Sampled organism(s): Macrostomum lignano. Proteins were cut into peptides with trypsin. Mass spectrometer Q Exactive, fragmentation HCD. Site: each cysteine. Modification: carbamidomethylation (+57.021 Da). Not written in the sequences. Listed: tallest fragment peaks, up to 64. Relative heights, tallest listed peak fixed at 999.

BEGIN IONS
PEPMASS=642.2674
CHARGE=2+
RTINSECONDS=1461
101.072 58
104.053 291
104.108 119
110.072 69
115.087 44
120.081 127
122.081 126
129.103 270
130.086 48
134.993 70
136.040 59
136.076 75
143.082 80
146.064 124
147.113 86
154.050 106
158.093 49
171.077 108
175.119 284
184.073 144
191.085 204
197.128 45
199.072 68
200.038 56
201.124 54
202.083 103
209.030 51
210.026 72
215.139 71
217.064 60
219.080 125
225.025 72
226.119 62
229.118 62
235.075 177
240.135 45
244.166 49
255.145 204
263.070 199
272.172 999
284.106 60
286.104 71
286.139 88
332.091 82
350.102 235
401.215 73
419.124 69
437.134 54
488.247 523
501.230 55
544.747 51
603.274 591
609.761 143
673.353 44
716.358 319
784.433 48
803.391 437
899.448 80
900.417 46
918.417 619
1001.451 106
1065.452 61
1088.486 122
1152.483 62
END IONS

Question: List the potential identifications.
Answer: {"MSM[Oxidation]DSIDSEPR": "high, 85%", "M[Oxidation]SMDSIDSEPR": "very low, 15%"}

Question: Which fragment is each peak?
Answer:
104.053 imm. M
158.093 y1-NH3
175.119 y1
191.085 a2
201.124 internal SI
217.064 internal SM[Oxidation]-H2O
219.080 b2
229.118 internal ID
235.075 internal SM[Oxidation]
255.145 y2-NH3
263.070 internal M[Oxidation]D
272.172 y2
332.091 internal SM[Oxidation]D-H2O
350.102 internal SM[Oxidation]D
401.215 y3
437.134 internal SM[Oxidation]DS
488.247 y4
603.274 y5
716.358 y6
803.391 y7
918.417 y8
1001.451 y9-CH4SO
1065.452 y9
1088.486 y10-CH4SO
1152.483 y10

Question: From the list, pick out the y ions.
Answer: y1, y2, y3, y4, y5, y6, y7, y8, y9 and y10.

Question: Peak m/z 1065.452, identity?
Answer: m/z 1065.452 is identified as y9, representing the last 9 residues (MDSIDSEPR), charge 1+.